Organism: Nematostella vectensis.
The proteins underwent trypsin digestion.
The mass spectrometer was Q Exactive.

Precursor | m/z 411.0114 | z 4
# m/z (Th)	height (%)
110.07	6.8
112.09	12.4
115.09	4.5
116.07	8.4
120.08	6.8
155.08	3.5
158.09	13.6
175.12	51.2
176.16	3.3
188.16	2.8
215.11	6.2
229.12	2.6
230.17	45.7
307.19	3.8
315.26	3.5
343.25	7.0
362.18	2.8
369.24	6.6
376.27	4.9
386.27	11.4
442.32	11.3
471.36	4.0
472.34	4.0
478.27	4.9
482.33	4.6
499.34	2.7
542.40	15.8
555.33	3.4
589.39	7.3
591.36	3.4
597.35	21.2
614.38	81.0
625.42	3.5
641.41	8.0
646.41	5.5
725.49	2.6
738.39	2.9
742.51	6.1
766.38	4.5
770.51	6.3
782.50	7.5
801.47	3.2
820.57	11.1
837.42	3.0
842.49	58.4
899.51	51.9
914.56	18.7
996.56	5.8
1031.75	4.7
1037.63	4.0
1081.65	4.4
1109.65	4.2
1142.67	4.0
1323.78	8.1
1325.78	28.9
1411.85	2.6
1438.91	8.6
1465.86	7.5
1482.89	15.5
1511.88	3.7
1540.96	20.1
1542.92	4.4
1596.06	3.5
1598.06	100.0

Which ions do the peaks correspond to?
y1 (175.12), y4 (742.51), y6 (914.56), y8 (1142.67), b1 (386.27), b3 (614.38), b5 (842.49), b6 (899.51), b7 (996.56), b8 (1109.65), b8^2+ (555.33), y1-NH3 (158.09), y4-NH3 (725.49), y5-NH3 (782.50), b2-NH3 (482.33), b3-NH3 (597.35), a2 (471.36), a8 (1081.65), internal-GP (155.08), internal-LD (229.12), internal-GPLK[+229.1629] (625.42), immonium R-NH3 (112.09), tag ion (230.17)

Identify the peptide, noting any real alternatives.
[+229.1629]-RLDLDGPLK[+229.1629]R
Confidence: 0.99

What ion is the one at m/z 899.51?
The peak at m/z 899.51 belongs to b6, i.e. the first 6 residues (RLDLDG), charge 1+.

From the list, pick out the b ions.
b1, b3, b5, b6, b7 and b8.

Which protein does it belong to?
ADAM10 endopeptidase (NEMVEDRAFT_v1g175837, A7SZR7), residues 615 to 624 (shared; other genes: 1).